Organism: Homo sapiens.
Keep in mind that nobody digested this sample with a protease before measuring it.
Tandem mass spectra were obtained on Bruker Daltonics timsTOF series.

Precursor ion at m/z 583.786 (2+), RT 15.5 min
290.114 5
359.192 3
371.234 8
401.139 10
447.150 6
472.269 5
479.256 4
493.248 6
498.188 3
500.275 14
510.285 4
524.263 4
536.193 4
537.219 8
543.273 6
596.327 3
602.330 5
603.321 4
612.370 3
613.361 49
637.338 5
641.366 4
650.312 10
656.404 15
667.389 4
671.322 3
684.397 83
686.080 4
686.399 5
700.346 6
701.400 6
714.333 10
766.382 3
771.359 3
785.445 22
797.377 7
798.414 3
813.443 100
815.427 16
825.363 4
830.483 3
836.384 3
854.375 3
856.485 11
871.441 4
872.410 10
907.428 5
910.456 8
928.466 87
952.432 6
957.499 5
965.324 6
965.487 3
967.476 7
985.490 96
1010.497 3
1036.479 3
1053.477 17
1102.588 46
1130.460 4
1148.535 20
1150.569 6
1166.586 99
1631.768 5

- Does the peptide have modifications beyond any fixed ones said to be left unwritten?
  Nope.

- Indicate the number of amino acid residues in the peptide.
  10 residues long.

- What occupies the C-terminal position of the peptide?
  Tyrosine, i.e. Y.

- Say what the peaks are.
  371.234 b3, 493.248 b9^2, 500.275 b4, 536.193 y5-18, 596.327 b5-17, 613.361 b5, 656.404 a6, 684.397 b6, 785.445 a7, 813.443 b7, 910.456 b8-18, 928.466 b8, 952.432 y8, 957.499 a9, 967.476 b9-18, 985.490 b9, 1053.477 y9

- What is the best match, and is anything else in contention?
  LTRELAEDGY (prob. 99%)

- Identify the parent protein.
  Small ribosomal subunit protein uS3 (RPS3, P23396), residues 25 to 34.